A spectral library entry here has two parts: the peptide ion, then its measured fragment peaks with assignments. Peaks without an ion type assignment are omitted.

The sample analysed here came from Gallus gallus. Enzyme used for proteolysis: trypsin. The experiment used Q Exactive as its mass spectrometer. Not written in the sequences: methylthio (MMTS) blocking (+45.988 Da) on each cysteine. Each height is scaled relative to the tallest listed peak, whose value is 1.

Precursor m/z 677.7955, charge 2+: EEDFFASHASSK
-----
102.055: 0.230 a1
110.071: 0.431 imm. H
120.081: 1.000 imm. F
231.098: 0.309 a2
241.083: 0.363 b2-18
321.175: 0.157 y3
356.110: 0.428 b3-18
392.211: 0.236 y4
410.171: 0.041 int(DFF)
417.711: 0.069 y8^2
491.241: 0.056 y9^2
511.264: 0.071 y5-18
529.272: 0.187 y5
616.306: 0.363 y6
668.803: 0.172 parent-18^2
687.344: 0.605 y7
834.412: 0.515 y8
981.482: 0.158 y9
1096.500: 0.284 y10
1208.518: 0.068 y11-17
-----
How sure: 90%

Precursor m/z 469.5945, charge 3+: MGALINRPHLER
-----
104.053: 0.396 imm. M
110.072: 0.048 imm. H
161.075: 0.054 a2
175.119: 0.251 y1
189.069: 0.177 b2
242.150: 0.065 int(GAL)
260.104: 0.118 b3
304.161: 0.014 y2
417.247: 0.022 y3
452.746: 0.033 y7-17^2
461.254: 0.116 y7^2
509.283: 0.029 y8-17^2
517.797: 0.289 y8^2
565.825: 0.030 y9-17^2
574.339: 0.234 y9^2
601.341: 0.017 y10-17^2
609.857: 0.231 y10^2
629.855: 0.064 y11-17^2
638.368: 1.000 y11^2
651.357: 0.168 y5
790.430: 0.018 y6-17
904.475: 0.085 y7-17
1017.558: 0.036 y8-17
-----
How sure: 99%